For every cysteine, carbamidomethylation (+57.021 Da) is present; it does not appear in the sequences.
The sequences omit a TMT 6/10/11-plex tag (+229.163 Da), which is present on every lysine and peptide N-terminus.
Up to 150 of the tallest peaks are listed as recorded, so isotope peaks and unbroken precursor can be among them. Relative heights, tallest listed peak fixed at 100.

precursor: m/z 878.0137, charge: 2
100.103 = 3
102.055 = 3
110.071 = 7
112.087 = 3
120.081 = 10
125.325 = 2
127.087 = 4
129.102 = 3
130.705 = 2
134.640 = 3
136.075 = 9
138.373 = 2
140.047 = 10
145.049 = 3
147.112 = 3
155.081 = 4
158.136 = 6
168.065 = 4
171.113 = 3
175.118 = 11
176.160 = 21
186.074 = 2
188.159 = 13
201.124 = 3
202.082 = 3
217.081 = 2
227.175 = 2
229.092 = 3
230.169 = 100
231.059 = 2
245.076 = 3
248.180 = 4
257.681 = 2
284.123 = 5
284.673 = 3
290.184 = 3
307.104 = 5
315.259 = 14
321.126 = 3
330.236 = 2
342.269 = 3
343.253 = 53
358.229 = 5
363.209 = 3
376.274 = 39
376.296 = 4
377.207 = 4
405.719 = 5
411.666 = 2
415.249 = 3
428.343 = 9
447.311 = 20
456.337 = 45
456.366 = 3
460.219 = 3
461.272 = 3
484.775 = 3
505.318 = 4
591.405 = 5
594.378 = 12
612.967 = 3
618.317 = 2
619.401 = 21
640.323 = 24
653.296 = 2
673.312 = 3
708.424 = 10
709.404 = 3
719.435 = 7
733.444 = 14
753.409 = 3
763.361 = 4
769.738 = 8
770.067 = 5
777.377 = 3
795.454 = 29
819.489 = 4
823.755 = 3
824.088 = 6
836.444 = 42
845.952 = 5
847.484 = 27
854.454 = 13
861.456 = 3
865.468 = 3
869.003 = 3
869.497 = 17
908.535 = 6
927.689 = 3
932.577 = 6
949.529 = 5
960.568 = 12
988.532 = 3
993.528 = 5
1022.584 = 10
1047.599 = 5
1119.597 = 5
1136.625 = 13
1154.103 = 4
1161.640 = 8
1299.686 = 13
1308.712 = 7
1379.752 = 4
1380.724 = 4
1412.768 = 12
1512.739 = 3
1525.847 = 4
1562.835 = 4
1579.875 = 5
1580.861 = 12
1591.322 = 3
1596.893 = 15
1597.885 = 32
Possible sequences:
- LLYNNISNFAK [confident]
Modified residues: only the fixed ones; Calculated monoisotopic mass: 1754.0133 Da; Share of listed intensity explained: 56%; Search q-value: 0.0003; From protein: Clathrin heavy chain (NEMVEDRAFT_v1g163153, A7RVC0); Location: 1217-1227; Observed mass: 1754.013 Da; Residues the ladder does not order: none
Matched peaks: 376.274: y1, 447.311: y2, 594.378: y3, 708.424: y4, 795.454: y5, 908.535: y6, 1022.584: y7, 1136.625: y8, 1299.686: y9, 1412.768: y10, 343.253: b1, 456.337: b2, 619.401: b3, 733.444: b4, 847.484: b5, 960.568: b6, 1047.599: b7, 1161.640: b8, 1308.712: b9, 1379.752: b10, 1119.597: y8-NH3, 315.259: a1, 428.343: a2, 591.405: a3, 819.489: a5, 932.577: a6, 869.003: prec-H2O^2, 869.497: prec-NH3^2, 201.124: internal IS, 202.082: internal SN, 229.092: internal NN, 120.081: immonium F, 136.075: immonium Y, 230.169: cleaved tag

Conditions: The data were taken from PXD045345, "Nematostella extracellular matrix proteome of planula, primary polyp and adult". Species sampled: Nematostella vectensis. Sample details: material: decellularized mesoglea (extracellular matrix). Protease: trypsin. These spectra were measured on Q Exactive.